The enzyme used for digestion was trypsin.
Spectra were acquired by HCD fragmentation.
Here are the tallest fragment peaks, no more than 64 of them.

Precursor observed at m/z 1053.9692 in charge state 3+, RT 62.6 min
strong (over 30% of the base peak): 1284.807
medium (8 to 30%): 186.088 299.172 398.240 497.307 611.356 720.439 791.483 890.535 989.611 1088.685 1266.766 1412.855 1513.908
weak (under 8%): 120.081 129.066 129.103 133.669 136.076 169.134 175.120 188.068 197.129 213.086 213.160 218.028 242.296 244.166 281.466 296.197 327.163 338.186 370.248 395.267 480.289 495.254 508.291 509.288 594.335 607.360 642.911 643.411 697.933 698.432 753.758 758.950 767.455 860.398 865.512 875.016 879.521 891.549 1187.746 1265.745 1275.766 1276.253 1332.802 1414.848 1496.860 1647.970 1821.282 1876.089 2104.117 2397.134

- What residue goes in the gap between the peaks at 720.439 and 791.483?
  Delta = 71.044; match: alanine (A) (residue mass 71.037).

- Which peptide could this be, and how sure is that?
  GQLVVNPEALKILSAITQPVVVVAIVGLYR (prob. 99%)

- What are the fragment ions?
  136.076 -> imm. Y | 169.134 -> PV-28 internal | 175.120 -> y1 | 186.088 -> b2 | 197.129 -> PV internal | 213.160 -> LV internal | 296.197 -> PVV internal | 299.172 -> b3 | 338.186 -> y2 | 370.248 -> a4 | 395.267 -> PVVV internal | 398.240 -> b4 | 480.289 -> b5-17 | 497.307 -> b5 | 508.291 -> y4 | 594.335 -> b6-17 | 607.360 -> y5 | 611.356 -> b6 | 642.911 -> y12^2 | 643.411 -> y12^2+i | 698.432 -> y13-17^2 | 720.439 -> y6 | 758.950 -> b15-17^2 | 767.455 -> b15^2 | 791.483 -> y7 | 865.512 -> b17-18^2 | 890.535 -> y8 | 989.611 -> y9 | 1088.685 -> y10 | 1187.746 -> y11 | 1266.766 -> y24-17^2 | 1284.807 -> y12 | 1412.855 -> y13 | 1496.860 -> y14-17 | 1513.908 -> y14 | 1876.089 -> b18

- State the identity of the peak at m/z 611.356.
  What appears at m/z 611.356 is b6, namely the first 6 residues (GQLVVN), charge 1+.

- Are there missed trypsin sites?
  missed=1; after K11.

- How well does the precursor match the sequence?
  That is an error of +2.0 ppm, since the calculated m/z is 1053.9671.

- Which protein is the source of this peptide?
  Guanylate-binding protein 2 (GBP2, P32456), residues 19 to 48.